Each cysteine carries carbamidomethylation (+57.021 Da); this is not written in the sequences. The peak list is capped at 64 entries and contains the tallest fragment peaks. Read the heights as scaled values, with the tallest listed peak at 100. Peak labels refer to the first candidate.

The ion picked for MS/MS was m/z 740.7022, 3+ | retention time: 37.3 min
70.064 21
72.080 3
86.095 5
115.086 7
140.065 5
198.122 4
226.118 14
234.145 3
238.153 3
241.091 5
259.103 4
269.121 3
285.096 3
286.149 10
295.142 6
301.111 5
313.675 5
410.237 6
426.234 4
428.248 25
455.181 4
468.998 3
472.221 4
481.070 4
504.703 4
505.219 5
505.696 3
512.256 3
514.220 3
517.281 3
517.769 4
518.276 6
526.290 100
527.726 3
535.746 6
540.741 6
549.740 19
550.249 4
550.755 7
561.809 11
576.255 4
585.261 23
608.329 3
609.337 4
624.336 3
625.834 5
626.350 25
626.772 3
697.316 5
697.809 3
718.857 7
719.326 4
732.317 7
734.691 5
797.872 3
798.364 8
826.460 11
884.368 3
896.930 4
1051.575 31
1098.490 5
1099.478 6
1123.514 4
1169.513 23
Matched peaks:
m/z 234.145: y2
m/z 428.248: y4
m/z 626.350: y6
m/z 313.675: y6^2+
m/z 826.460: y8
m/z 1051.575: y10
m/z 526.290: y10^2+
m/z 561.809: y11^2+
m/z 625.834: y13^2+
m/z 286.149: b2
m/z 512.256: b4
m/z 697.316: b6
m/z 798.364: b7
m/z 514.220: b10^2+
m/z 1098.490: b11
m/z 549.740: b11^2+
m/z 1169.513: b12
m/z 585.261: b12^2+
m/z 697.809: b14^2+
m/z 797.872: b16^2+
m/z 896.930: b18^2+
m/z 410.237: y4-H2O
m/z 608.329: y6-H2O
m/z 517.281: y10-H2O^2+
m/z 517.769: y10-NH3^2+
m/z 269.121: b2-NH3
m/z 505.219: b10-H2O^2+
m/z 540.741: b11-H2O^2+
m/z 576.255: b12-H2O^2+
m/z 732.317: b15-H2O^2+
m/z 734.691: p-H2O^3+
m/z 198.122: int(PQ-CO)
m/z 226.118: int(PQ)
m/z 301.111: int(N[Deamidated]GGA)
m/z 426.234: int(PQSL)
m/z 624.336: int(PQSLPT)
m/z 70.064: imm(P)
m/z 86.095: imm(L/I)
Assignment: ERPEQGTN[Deamidated]GGAAPQSLPTPPSK
How sure: highly likely
Formula: C93H150N28O35
Monoisotopic mass: 2219.0818 Da
Error: +1.3 ppm
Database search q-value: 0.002
Taxon: Haloferax mediterranei
Precursor neutral mass: 2219.085 Da
Residues the ladder does not order: E1-R2, P3-E4, Q5-G6, N8-G9, P13-Q14, S15-L16, P17-T18, S21-K22

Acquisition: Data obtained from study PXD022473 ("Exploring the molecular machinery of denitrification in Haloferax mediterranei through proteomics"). The sample derives from Haloferax mediterranei ATCC 33500. The sample: strain: R-4 (ATCC 33500); material: membrane fraction (detergent micelles); genotype: wild type; treatment: anaerobic with 50 mM nitrate (denitrifying); time: 6 days anaerobic incubation; medium: 20% salt water with 0.5% yeast extract; extract: Triton X-100 solubilised membrane proteins; method: reversed-phase peptide LC, positive ESI QTOF, Auto MS/MS. enzyme=trypsin. Which fragmentation method? CID.